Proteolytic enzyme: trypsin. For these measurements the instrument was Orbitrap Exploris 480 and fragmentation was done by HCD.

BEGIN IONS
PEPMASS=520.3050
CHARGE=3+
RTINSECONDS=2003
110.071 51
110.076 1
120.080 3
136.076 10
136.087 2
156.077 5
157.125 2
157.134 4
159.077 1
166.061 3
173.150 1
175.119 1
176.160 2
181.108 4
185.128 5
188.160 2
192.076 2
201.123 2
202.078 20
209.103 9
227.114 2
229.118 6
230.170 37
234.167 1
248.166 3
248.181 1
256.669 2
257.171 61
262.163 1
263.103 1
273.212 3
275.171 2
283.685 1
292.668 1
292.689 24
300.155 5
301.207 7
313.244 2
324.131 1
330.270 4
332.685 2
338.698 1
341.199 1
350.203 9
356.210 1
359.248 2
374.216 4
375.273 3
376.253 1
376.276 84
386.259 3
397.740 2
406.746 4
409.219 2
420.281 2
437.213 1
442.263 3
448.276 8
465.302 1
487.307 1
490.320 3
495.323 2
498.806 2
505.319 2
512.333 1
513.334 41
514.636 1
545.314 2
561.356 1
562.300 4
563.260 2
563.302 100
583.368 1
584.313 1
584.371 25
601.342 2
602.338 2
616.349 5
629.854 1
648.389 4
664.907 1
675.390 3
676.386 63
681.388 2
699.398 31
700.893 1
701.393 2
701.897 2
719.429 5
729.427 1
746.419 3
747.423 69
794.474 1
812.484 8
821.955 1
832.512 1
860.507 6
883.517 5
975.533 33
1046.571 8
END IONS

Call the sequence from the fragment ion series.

Precursor neutral mass is 1557.893 Da (m/z 520.3050, charge state 3+).

In the y series, reading runs from the C-terminus and begins at water plus a proton (19.018):
y1 376.276: +357.258 = K(+229.16)
y2 513.334: +137.058 = H
y3 584.371: +71.037 = A
y4 699.398: +115.027 = D
y5 812.484: +113.086 = L/I
y6 883.517: +71.033 = A
How far from the last y ion to MH+? 675.38 = an unassigned stretch

Reading the b ions from the N-terminus, with a proton (1.007) as the start:
b1 301.207: +300.200 = A with the terminal +229.16
b2 448.276: +147.069 = F
b3 563.302: +115.026 = D
b4 676.386: +113.084 = L/I
b5 747.423: +71.037 = A
b6 860.507: +113.084 = L/I
b7 975.533: +115.026 = D
b8 1046.571: +71.038 = A
Taking water and the last b ion from MH+ leaves 494.32 = a mass that would fit H + K(+229.16)

The sequence assigned to this spectrum is [+229.1629]-AFDIALDAHK[+229.1629], and its computed mass is 1557.892 Da. Note that the steps do not separate L from I.

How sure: near certain, 99%
Fragment ions: 110.071 Imm-H, 120.080 Imm-F, 157.134 int. IA-CO, 181.108 int. AH-CO, 185.128 int. IA, 201.123 int. DI-CO, 209.103 int. AH, 229.118 int. DI, 230.170 cleaved tag, 257.171 y2++, 263.103 int. FD, 273.212 a1, 292.689 y3++, 300.155 int. DIA, 301.207 b1, 324.131 int. DAH, 341.199 y4-H2O++, 350.203 y4++, 359.248 y1-NH3, 376.276 y1, 397.740 y5-H2O++, 406.746 y5++, 420.281 a2, 437.213 int. LDAH, 442.263 y6++, 448.276 b2, 495.323 y2-H2O, 498.806 y7++, 513.334 y2, 563.302 b3, 584.371 y3, 629.854 y9++, 648.389 a4, 676.386 b4, 681.388 y4-H2O, 699.398 y4, 719.429 a5, 747.423 b5, 794.474 y5-H2O, 812.484 y5, 832.512 a6, 860.507 b6, 883.517 y6, 975.533 b7, 1046.571 b8